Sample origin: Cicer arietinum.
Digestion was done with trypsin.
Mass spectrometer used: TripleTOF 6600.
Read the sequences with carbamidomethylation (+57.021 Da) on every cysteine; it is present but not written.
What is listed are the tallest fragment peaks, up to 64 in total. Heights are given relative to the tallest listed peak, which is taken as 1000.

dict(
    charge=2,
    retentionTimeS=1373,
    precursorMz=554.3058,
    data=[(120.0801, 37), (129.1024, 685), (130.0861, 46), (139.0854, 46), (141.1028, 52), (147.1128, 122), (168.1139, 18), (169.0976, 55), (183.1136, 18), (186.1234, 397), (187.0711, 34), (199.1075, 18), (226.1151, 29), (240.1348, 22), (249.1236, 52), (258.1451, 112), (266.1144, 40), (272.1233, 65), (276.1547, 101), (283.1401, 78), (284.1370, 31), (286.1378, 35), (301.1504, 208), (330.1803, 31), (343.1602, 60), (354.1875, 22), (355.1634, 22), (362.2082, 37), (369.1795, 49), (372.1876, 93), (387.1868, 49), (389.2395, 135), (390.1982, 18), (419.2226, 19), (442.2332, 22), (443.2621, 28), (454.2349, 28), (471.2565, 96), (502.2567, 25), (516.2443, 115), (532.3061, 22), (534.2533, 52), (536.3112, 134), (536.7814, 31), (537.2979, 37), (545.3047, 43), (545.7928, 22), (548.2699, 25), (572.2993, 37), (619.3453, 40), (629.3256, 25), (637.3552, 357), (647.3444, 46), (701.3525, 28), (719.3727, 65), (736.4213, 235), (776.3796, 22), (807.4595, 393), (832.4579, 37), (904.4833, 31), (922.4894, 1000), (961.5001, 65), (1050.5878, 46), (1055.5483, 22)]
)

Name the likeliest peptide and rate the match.
GKDAVTFLEK
Reliability: secure

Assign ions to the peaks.
922.49 (y8+); 129.10 (y1-H2O+); 186.12 (b2+); 807.46 (y7+); 637.36 (y5+); 736.42 (y6+); 301.15 (b3+); 389.24 (y3+); 536.31 (y4+); 147.11 (y1+); 258.15 (y2-H2O+); 276.15 (y2+); 471.26 (b5+); 372.19 (b4+); 283.14 (b3-H2O+); 719.37 (b7+); 961.50 (b9+); 169.10 (b2-NH3+); 249.12 (internal TF); 387.19 (internal DAVT); 130.09 (y1-NH3+); 1050.59 (y9+); 545.30 (precursor-H2O++); 619.35 (y5-H2O+); 572.30 (b6+); 832.46 (b8+); 120.08 (immonium F); 362.21 (internal TFL); 286.14 (internal DAV); 187.07 (internal DA); 904.48 (y8-H2O+); 454.23 (b5-NH3+); 443.26 (a5+); 355.16 (b4-NH3+); 545.79 (precursor-NH3++); 168.11 (b2-H2O+)

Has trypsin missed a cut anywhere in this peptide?
1, C-terminal to K2.

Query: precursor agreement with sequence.
We calculate m/z 554.3059, so the error is -0.1 ppm.